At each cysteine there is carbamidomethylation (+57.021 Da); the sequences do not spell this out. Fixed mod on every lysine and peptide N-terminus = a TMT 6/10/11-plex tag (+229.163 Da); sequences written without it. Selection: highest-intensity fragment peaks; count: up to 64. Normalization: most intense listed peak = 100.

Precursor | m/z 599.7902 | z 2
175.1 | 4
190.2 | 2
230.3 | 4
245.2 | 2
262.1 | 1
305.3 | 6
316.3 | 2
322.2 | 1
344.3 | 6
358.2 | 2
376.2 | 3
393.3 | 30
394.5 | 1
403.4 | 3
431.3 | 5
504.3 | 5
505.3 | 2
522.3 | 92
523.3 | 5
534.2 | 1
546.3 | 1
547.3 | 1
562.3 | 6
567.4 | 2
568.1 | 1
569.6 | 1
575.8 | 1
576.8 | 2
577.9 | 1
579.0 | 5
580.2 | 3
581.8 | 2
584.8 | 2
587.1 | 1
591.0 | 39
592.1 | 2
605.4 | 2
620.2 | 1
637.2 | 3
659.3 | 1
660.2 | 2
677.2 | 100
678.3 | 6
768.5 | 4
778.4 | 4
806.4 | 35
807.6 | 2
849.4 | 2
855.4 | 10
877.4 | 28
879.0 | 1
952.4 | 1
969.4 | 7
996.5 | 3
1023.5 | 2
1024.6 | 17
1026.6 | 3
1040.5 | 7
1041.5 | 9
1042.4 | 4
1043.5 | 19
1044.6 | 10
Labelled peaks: {"y1 +R": 175.1, "y2 +F": 322.2, "y3 +A": 393.3, "y4 +E": 522.3, "y5 +D": 637.2, "y6 +M": 768.5, "y7 +S": 855.4, "b1 +N": 344.3, "b2 +S": 431.3, "b3 +M": 562.3, "b4 +D": 677.2, "b5 +E": 806.4, "b6 +A": 877.4, "b7 +F": 1024.6, "y2-NH3": 305.3, "y3-NH3": 376.2, "y4-H2O": 504.3, "b4-NH3": 660.2, "a2": 403.4, "a5": 778.4, "a6": 849.4, "a7": 996.5, "p-H2O²⁺": 591.0, "y3 isotope": 394.5, "y4 isotope": 523.3, "b4 isotope": 678.3}
Ranking: {"NSMDEAFR": "99%"}
Chemical formula: C47[13C]4H80N13[15N]O17S
Precursor mass error: +0.6 ppm
Matched intensity: 80%
Bonds covered: 7 of 7
Source protein: ornithine carbamoyltransferase (PAPYR_676, M4QW99)
Protein positions: 270-277
Peptide ends: one end was not made by the enzyme
Order taken from the database: none

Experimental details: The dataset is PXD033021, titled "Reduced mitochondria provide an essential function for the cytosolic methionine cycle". Sample origin: Paratrimastix pyriformis. Sample conditions: material: cells; tmt channels: differential centrifugation subcellular fractions (LOPIT). Proteins were proteolysed with trypsin. Instrument: Orbitrap Fusion, CID. The fragment scans are low resolution (about ±0.5 m/z).